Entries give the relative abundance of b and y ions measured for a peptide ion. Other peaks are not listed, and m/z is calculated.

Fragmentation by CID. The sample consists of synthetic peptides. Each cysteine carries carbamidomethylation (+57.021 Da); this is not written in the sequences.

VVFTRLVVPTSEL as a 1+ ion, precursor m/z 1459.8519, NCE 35
447.260;1(b4) 449.224;1(y4) 546.277;4(y5)
603.361;9(b5) 645.345;2(y6) 716.445;4(b6)
744.414;1(y7) 815.514;9(b7) 857.498;1(y8)
914.582;39(b8) 1011.635;4(b9) 1013.599;4(y9)
1112.683;3(b10) 1114.647;4(y10) 1199.715;11(b11)
1261.715;5(y11) 1328.757;100(b12) 1360.783;2(y12)

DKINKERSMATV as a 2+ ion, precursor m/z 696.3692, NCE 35
219.134;2(y2) 244.129;5(b2) 290.171;1(y3)
357.213;9(b3) 397.197;1(y7 2+) 421.212;1(y4)
442.751;1(b7 2+) 461.245;1(y8 2+) 471.256;4(b4)
486.267;1(b8 2+) 508.244;4(y5) 518.266;2(y9 2+)
551.787;16(b9 2+) 574.808;15(y10 2+) 587.306;29(b10 2+)
599.351;8(b5) 637.830;94(b11 2+) 638.856;100(y11 2+)
664.345;89(y6) 728.394;4(b6) 793.387;21(y7)
884.495;5(b7) 921.482;13(y8) 971.527;2(b8)
1035.525;28(y9) 1102.567;5(b9) 1148.609;14(y10)
1173.604;4(b10) 1274.652;1(b11) 1276.704;1(y11)

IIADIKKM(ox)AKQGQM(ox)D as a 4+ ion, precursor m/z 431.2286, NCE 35
134.045;2(y1) 227.175;17(b2) 281.080;3(y2)
298.213;2(b3) 327.713;1(b6 2+) 356.832;1(y9 3+)
376.898;1(b10 3+) 391.760;1(b7 2+) 397.179;1(y7 2+)
399.530;2(y10 3+) 409.139;2(y3) 413.239;33(b4)
419.585;2(b11 3+) 438.592;1(b12 3+) 465.278;1(b8 2+)
466.160;1(y4) 470.697;1(y8 2+) 475.567;3(y12 3+)
481.278;2(b13 3+) 499.246;100(y13 3+) 500.797;2(b9 2+)
526.324;2(b5) 530.290;10(b14 3+) 534.744;3(y9 2+)
536.941;72(y14 3+) 564.844;1(b10 2+) 594.219;1(y5)
598.792;3(y10 2+) 628.873;1(b11 2+) 655.334;1(y11 2+)
657.384;1(b12 2+) 712.847;2(y12 2+) 721.413;1(b13 2+)
722.314;1(y6) 748.366;1(y13 2+) 793.351;1(y7)
794.931;1(b14 2+) 929.549;1(b8) 940.386;1(y8)
1000.586;1(b9)

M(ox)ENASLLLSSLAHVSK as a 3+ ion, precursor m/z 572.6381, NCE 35
167.110;1(y3 2+) 234.145;7(y2) 235.640;1(y4 2+)
271.158;1(y5 2+) 277.085;8(b2) 333.213;6(y3)
391.128;5(b3) 462.165;8(b4) 470.272;18(y4)
527.816;21(y10 2+) 541.309;33(y5) 549.197;4(b5)
584.358;6(y11 2+) 627.874;17(y12 2+) 654.393;15(y6)
662.281;12(b6) 663.393;21(y13 2+) 692.350;4(b13 2+)
720.414;100(y14 2+) 741.425;25(y7) 741.885;25(b14 2+)
775.365;29(b7) 784.936;26(y15 2+) 785.401;26(b15 2+)
828.457;46(y8) 888.450;3(b8) 941.541;13(y9)
975.482;1(b9) 1054.625;2(y10) 1062.514;1(b10)
1167.710;1(y11) 1175.598;1(b11) 1246.635;1(b12)
1254.742;1(y12) 1325.779;1(y13) 1383.694;1(b13)

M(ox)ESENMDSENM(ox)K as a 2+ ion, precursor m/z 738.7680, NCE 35
277.085;37(b2) 294.148;9(y2) 364.117;15(b3)
408.191;36(y3) 435.670;1(y7 2+) 493.160;16(b4)
537.234;24(y4) 600.729;11(y10 2+) 607.203;25(b5)
624.266;88(y5) 665.250;3(y11 2+) 738.243;1(b6)
853.270;42(b7) 870.333;48(y7) 940.302;9(b8)
984.376;82(y8) 1069.345;18(b9) 1113.419;48(y9)
1183.388;16(b10) 1200.451;100(y10) 1329.493;5(y11)
1330.423;11(b11)

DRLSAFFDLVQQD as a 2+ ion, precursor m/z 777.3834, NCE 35
262.103;8(y2) 272.135;1(b2) 385.219;2(b3)
390.162;18(y3) 419.216;1(b7 2+) 472.251;7(b4)
476.730;1(b8 2+) 489.230;11(y4) 533.272;3(b9 2+)
543.289;12(b5) 582.806;8(b10 2+) 602.314;6(y5)
646.835;6(b11 2+) 690.357;20(b6) 710.865;52(b12 2+)
717.341;14(y6) 719.870;3(y12 2+) 837.425;29(b7)
864.410;15(y7) 952.452;13(b8) 1011.478;10(y8)
1065.536;32(b9) 1082.515;5(y9) 1164.605;100(b10)
1169.547;3(y10) 1282.631;3(y11) 1292.663;36(b11)

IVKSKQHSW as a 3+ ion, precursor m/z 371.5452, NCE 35
171.131;1(b3 2+) 205.097;5(y1) 213.160;9(b2)
278.694;1(b5 2+) 279.127;1(y4 2+) 292.129;8(y2)
341.255;1(b3) 342.724;1(b6 2+) 343.174;1(y5 2+)
386.690;3(y6 2+) 411.253;8(b7 2+) 428.287;1(b4)
429.188;1(y3) 450.738;100(y7 2+) 454.769;8(b8 2+)
500.272;75(y8 2+) 556.382;1(b5) 557.247;1(y4)
684.440;1(b6) 685.342;1(y5) 772.374;3(y6)
821.499;1(b7)

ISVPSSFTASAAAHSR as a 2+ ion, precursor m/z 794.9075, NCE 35
262.151;6(y2) 300.192;2(b3) 397.245;2(b4)
399.210;15(y3) 436.223;3(y9 2+) 470.247;26(y4)
484.277;4(b5) 541.284;26(y5) 553.273;12(y11 2+)
571.309;5(b6) 596.789;9(y12 2+) 612.321;20(y6)
664.336;8(b14 2+) 694.849;100(y14 2+) 699.353;39(y7)
718.377;5(b7) 738.365;15(y15 2+) 770.390;38(y8)
819.425;3(b8) 871.438;43(y9) 890.462;5(b9)
977.494;3(b10) 1018.506;27(y10) 1048.531;3(b11)
1105.538;13(y11) 1119.568;2(b12) 1190.605;3(b13)
1192.571;13(y12) 1289.623;65(y13) 1327.664;11(b14)
1388.692;2(y14) 1414.696;3(b15)

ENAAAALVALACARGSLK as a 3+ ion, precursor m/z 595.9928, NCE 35
244.093;2(b2) 260.197;1(y2) 315.130;1(b3)
316.198;1(y6 2+) 347.229;1(y3) 386.167;1(b4)
396.213;4(y7 2+) 404.250;1(y4) 431.732;7(y8 2+)
457.204;2(b5) 488.274;8(y9 2+) 523.792;10(y10 2+)
560.352;1(y5) 573.327;43(y11 2+) 629.869;46(y12 2+)
641.325;1(b7) 665.387;100(y13 2+) 700.906;94(y14 2+)
720.375;1(b15 2+) 736.424;79(y15 2+) 740.394;1(b8)
771.943;48(y16 2+) 791.419;1(y7) 811.431;2(b9)
820.433;1(b17 2+) 828.964;2(y17 2+) 862.456;1(y8)
924.515;1(b10) 975.540;1(y9) 995.552;1(b11)
1046.578;1(y10) 1145.646;1(y11) 1155.583;1(b12)

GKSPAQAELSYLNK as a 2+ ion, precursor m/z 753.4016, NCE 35
261.156;7(y2) 273.156;8(b3) 370.208;1(b4)
374.240;7(y3) 385.196;1(b8 2+) 433.735;1(y7 2+)
441.246;2(b5) 469.253;1(y8 2+) 485.254;1(b10 2+)
533.282;3(y9 2+) 537.303;13(y4) 568.801;1(y10 2+)
569.304;5(b6) 617.327;38(y11 2+) 623.327;4(b12 2+)
624.335;22(y5) 640.341;8(b7) 660.843;64(y12 2+)
680.349;6(b13 2+) 724.891;7(y13 2+) 737.419;21(y6)
769.384;6(b8) 866.462;23(y7) 882.468;12(b9)
937.499;34(y8) 969.500;9(b10) 1065.557;19(y9)
1132.563;10(b11) 1136.595;10(y10) 1233.647;100(y11)
1245.647;20(b12) 1320.679;44(y12) 1359.690;9(b13)

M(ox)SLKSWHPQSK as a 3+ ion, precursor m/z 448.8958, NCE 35
147.113;2(y1) 181.605;1(y3 2+) 230.132;10(y4 2+)
234.145;5(y2) 235.075;11(b2) 238.631;1(b4 2+)
282.147;1(b5 2+) 298.661;7(y5 2+) 348.159;11(b3)
362.203;4(y3) 375.186;5(b6 2+) 391.701;4(y6 2+)
435.217;47(y7 2+) 459.256;100(y4) 476.254;1(b4)
492.242;1(b8 2+) 499.264;16(y8 2+) 555.806;25(y9 2+)
556.271;25(b9 2+) 563.286;2(b5) 596.315;9(y5)
599.322;31(y10 2+) 599.787;31(b10 2+) 749.365;7(b6)
782.394;1(y6) 869.426;5(y7) 886.424;5(b7)
997.521;1(y8)

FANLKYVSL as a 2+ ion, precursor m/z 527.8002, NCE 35
219.113;46(b2) 219.134;46(y2) 305.184;1(y5 2+)
318.202;2(y3) 333.156;10(b3) 369.203;1(b6 2+)
418.737;12(b7 2+) 418.747;12(y7 2+) 446.240;13(b4)
454.266;2(y8 2+) 462.253;8(b8 2+) 481.266;6(y4)
574.335;4(b5) 609.361;25(y5) 722.445;12(y6)
737.398;5(b6) 836.466;100(b7) 836.488;100(y7)
907.525;4(y8) 923.499;24(b8)

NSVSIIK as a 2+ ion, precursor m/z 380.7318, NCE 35
147.113;14(y1) 202.082;38(b2) 230.660;1(y4 2+)
260.197;7(y2) 280.194;1(y5 2+) 301.151;21(b3)
323.710;4(y6 2+) 388.183;1(b4) 460.313;57(y4)
501.267;3(b5) 559.381;100(y5) 614.351;6(b6)
646.413;16(y6)

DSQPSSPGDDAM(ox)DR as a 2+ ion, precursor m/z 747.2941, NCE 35
203.066;1(b2) 290.146;1(y2) 331.125;8(b3)
428.178;2(b4) 437.181;2(y3) 446.677;2(y8 2+)
490.193;1(y9 2+) 508.218;3(y4) 515.210;4(b5)
533.709;1(y10 2+) 582.235;96(y11 2+) 602.242;22(b6)
623.245;6(y5) 646.265;17(y12 2+) 689.781;3(y13 2+)
699.294;1(b7) 738.272;19(y6) 756.316;1(b8)
795.294;3(y7) 871.343;3(b9) 892.346;99(y8)
979.379;18(y9) 986.370;2(b10) 1057.407;1(b11)
1066.411;5(y10) 1163.463;100(y11) 1204.442;1(b12)
1291.522;1(y12) 1319.469;1(b13)